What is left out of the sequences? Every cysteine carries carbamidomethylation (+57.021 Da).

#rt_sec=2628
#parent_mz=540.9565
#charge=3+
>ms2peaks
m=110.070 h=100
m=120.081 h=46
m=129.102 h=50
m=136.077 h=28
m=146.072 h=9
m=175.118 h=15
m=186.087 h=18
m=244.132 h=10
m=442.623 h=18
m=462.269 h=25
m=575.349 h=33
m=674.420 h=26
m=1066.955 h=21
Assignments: 110.070 -> Imm-H; 120.081 -> Imm-F; 136.077 -> Imm-Y; 175.118 -> y1; 186.087 -> b2; 462.269 -> y4; 575.349 -> y5; 674.420 -> y6
Sequences that fit:
- GQYKDFAHVISVTR (prob. 90%)
PTMs: none | Formula: C73H113N21O21 | Theoretical neutral mass: 1619.8420 Da | Error: +3.5 ppm | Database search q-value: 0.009 | Observed mass: 1619.848 Da | Stretches of unproven order: G1-Q2, Y3-H8, S11-T13

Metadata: Experimental condition: material: cell pellet. Peptides were produced with trypsin as the protease. The peptides were measured on Q Exactive.